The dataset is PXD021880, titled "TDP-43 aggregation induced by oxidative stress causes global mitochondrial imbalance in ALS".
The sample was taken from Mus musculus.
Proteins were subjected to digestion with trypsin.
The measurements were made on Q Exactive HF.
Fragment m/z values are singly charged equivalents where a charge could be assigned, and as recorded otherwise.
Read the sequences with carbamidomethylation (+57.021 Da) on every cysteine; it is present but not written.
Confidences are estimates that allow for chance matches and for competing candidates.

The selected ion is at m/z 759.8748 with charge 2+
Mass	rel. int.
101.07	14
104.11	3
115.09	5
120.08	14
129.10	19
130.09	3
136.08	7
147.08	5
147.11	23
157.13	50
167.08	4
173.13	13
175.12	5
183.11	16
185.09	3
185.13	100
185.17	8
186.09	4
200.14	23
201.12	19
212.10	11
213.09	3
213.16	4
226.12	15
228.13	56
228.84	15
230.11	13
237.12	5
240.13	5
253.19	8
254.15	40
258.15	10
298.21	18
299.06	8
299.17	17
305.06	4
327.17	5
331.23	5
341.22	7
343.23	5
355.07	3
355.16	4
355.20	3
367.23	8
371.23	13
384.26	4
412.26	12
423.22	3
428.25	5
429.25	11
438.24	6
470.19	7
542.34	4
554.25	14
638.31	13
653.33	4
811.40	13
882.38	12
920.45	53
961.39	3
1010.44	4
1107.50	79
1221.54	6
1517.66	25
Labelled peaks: y1 (147.11), y3 (423.22), y5 (638.31), y7 (882.38), y8 (1010.44), y9 (1107.50), y9^2 (554.25), y10 (1221.54), b2 (185.13), b3 (298.21), b4 (412.26), y1-18 (129.10), y1-17 (130.09), y2-18 (258.15), a2 (157.13), a4 (384.26), internal ALN (299.17), internal PQE (355.16), internal PQED (470.19), immonium Q (101.07), immonium F (120.08)
Proposed sequence: LALNPQEDSQFEK
Confidence in the match: high
Chemical formula: C66H103N17O24
Theoretical neutral mass: 1517.7362 Da
Matched intensity: 47%
Backbone bonds with an ion: 8 of 12
Species: Mus musculus
Observed mass: 1517.735 Da
Residues whose order the peaks leave open: L1-A2, E7-D8, S9-Q10, F11-E12